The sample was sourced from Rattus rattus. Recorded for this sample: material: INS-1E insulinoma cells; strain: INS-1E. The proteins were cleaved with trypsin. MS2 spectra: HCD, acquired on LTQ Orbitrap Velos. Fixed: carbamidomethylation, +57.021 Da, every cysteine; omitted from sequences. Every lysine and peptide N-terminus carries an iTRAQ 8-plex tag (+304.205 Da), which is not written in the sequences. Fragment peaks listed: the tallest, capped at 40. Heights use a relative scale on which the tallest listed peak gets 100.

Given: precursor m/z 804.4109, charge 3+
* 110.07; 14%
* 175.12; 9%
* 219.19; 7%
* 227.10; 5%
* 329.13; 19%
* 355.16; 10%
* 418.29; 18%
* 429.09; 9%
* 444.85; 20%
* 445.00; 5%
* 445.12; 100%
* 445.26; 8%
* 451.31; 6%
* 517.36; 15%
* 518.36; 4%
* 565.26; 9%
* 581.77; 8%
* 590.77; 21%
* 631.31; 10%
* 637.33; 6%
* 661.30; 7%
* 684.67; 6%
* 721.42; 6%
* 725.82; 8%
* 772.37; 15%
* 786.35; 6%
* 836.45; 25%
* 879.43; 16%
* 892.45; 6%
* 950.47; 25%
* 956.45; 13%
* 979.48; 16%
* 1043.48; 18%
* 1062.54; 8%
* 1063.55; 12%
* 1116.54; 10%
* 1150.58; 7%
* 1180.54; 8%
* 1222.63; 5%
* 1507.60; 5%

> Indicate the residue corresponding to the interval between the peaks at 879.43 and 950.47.
The spacing comes out at 71.04. That corresponds to alanine (A), residue mass 71.04.

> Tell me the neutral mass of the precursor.
The neutral mass is 2410.211 Da, from (m/z − 1.00728) × 3.

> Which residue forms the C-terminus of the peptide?
R (arginine).

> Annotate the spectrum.
175.12 y1, 637.33 y5, 879.43 y7, 950.47 y8, 1063.55 y9, 1150.58 y10, 418.29 b1, 517.36 b2, 721.42 b4, 836.45 b5, 1062.54 b7, 355.16 internal PEQ

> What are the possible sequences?
LVGM[Oxidation]DPEQASIANQGEYIR
Estimated confidence: 0.99